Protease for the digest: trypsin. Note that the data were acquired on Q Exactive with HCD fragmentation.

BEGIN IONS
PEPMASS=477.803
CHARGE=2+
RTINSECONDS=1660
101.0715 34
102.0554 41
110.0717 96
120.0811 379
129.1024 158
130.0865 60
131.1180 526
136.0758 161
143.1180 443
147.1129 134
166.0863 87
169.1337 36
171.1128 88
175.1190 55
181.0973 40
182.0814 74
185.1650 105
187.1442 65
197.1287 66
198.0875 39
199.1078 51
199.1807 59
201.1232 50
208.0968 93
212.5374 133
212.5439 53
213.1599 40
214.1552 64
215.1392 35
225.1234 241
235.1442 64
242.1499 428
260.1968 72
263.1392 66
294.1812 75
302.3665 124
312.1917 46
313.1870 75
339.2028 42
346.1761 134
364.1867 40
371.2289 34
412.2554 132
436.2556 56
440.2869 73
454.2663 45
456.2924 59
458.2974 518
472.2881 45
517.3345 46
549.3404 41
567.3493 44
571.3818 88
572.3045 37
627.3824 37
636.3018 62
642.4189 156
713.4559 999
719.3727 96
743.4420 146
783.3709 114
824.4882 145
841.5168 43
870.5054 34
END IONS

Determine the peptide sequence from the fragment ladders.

The precursor sits at m/z 477.803 with charge 2+, so the neutral mass is 953.591 Da.

The y ions, taken from the C-terminus, build up from water plus a proton (19.018):
y1 147.1129: +128.0951 = K
y2 260.1968: +113.0839 = L/I
y4 458.2974: +198.1006 = perhaps P + T (order unknown)
y5 571.3818: +113.0844 = L/I
y6 642.4189: +71.0371 = A
y7 713.4559: +71.0370 = A
y8 841.5168: +128.0609 = Q
Step from the final y ion to the whole peptide (MH+): 113.08 = L/I

Series: b; read from: N-terminus; start: a proton (1.007):
b2 242.1499: +241.1426 = perhaps L/I + Q (order unknown)
b3 313.1870: +71.0371 = A

So far the sequence reads LQAAL{198.1006}LK, with masses in place of the unread parts. Leu and Ile weigh the same, so both are written L.

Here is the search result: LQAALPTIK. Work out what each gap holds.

198.1006: PT, 198.100 by calculation
The whole peptide comes to 953.591 Da, against 953.591 measured.

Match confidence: high
Interpreted peaks: y1+ at 147.1129 | y2+ at 260.1968 | y4+ at 458.2974 | y5+ at 571.3818 | y6+ at 642.4189 | y7+ at 713.4559 | y8+ at 841.5168 | b2+ at 242.1499 | b3+ at 313.1870 | y1-H2O+ at 129.1024 | y1-NH3+ at 130.0865 | y4-H2O+ at 440.2869 | y8-NH3+ at 824.4882 | y8-H2O++ at 412.2554 | b2-NH3+ at 225.1234 | a2+ at 214.1552 | internal-PT-CO at 171.1128 | internal-PT-H2O at 181.0973 | internal-TI-CO at 187.1442 | internal-TI-H2O at 197.1287 | internal-PT at 199.1078 | internal-TI at 215.1392 | internal-LPT-H2O at 294.1812 | internal-LPT at 312.1917 | imm. Q at 101.0715